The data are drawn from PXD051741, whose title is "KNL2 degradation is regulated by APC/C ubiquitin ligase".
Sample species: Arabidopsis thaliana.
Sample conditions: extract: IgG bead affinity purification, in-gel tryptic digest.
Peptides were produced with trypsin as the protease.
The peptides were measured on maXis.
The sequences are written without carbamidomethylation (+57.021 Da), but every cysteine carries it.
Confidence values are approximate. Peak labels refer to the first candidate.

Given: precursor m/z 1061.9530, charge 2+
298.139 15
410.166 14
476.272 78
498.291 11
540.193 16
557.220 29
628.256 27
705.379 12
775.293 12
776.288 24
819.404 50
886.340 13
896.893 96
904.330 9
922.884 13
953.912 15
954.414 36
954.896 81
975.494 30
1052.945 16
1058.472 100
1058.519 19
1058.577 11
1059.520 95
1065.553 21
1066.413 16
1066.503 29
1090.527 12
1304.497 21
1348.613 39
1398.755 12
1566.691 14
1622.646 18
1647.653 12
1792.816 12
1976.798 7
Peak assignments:
476.272: y4
819.404: y7 +DEV
975.494: y9 +GV
1090.527: y10 +D
1348.613: y12 +EE
1566.691: y14 +AM(+15.99)
896.893: y16++ +PE
953.912: y17++ +N
557.220: b5
628.256: b6 +A
775.293: b7 +M(+15.99)
904.330: b8 +E
1304.497: b12
1647.653: b15 +DEV
1976.798: b18 +SEI
410.166: b4-H2O
540.193: b5-NH3
1052.945: precursor-H2O++
298.139: int(PEA)
Peptide call: SENPEAM(+15.99)EEDGVDEVSEIK, 0.99
Formula: C85H135N21O40S
Mass error: +0.9 ppm
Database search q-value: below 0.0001
Precursor neutral mass: 2121.891 Da
Residues whose order the peaks leave open: S1-E2, P4-E5, G11-V12, D13-V15, S16-I18